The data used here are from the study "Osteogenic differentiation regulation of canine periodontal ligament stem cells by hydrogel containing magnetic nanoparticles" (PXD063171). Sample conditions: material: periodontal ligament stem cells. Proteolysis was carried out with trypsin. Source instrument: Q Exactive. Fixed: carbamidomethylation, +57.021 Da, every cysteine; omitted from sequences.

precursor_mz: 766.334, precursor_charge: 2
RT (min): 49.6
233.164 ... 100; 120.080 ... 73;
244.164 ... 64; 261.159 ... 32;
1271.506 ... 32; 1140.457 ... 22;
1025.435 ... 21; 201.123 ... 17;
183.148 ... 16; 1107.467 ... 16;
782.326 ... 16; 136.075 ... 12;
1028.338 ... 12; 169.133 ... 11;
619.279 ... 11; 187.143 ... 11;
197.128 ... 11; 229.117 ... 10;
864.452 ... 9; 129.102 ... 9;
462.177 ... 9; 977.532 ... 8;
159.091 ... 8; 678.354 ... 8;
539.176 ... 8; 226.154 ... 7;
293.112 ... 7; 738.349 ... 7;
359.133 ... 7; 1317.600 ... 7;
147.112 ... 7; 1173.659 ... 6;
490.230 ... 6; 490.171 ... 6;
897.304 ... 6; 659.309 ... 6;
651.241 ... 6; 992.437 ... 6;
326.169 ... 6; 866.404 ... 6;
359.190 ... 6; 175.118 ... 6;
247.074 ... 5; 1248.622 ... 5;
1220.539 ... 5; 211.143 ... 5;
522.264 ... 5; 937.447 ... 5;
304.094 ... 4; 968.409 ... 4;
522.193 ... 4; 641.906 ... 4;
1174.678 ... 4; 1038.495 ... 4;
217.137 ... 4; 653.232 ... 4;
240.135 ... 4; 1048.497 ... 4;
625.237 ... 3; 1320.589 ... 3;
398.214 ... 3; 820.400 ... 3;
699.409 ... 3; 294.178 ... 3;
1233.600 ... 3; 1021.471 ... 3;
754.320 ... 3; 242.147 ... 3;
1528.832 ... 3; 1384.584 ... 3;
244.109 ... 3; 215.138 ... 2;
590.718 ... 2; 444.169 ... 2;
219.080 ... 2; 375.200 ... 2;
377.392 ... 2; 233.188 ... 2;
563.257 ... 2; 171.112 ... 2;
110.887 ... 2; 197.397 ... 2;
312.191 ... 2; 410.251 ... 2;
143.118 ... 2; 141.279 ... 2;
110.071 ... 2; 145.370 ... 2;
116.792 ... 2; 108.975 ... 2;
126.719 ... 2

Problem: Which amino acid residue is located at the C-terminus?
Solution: Lysine, K.

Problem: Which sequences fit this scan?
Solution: FIMDGWYEMDPK, probability 99%

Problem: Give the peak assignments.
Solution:
* 147.112 = y1
* 244.164 = y2
* 359.190 = y3
* 490.230 = y4
* 619.279 = y5
* 782.326 = y6
* 968.409 = y7
* 1025.435 = y8
* 1140.457 = y9
* 1271.506 = y10
* 1384.584 = y11
* 261.159 = b2
* 129.102 = y1-H2O
* 226.154 = y2-H2O
* 233.164 = a2
* 219.080 = MD-CO internal
* 247.074 = MD internal
* 293.112 = YE internal
* 304.094 = MDG internal
* 359.133 = DGW internal
* 490.171 = MDGW internal
* 522.193 = DGWY internal
* 539.176 = YEMD internal
* 120.080 = immonium F
* 136.075 = immonium Y
* 159.091 = immonium W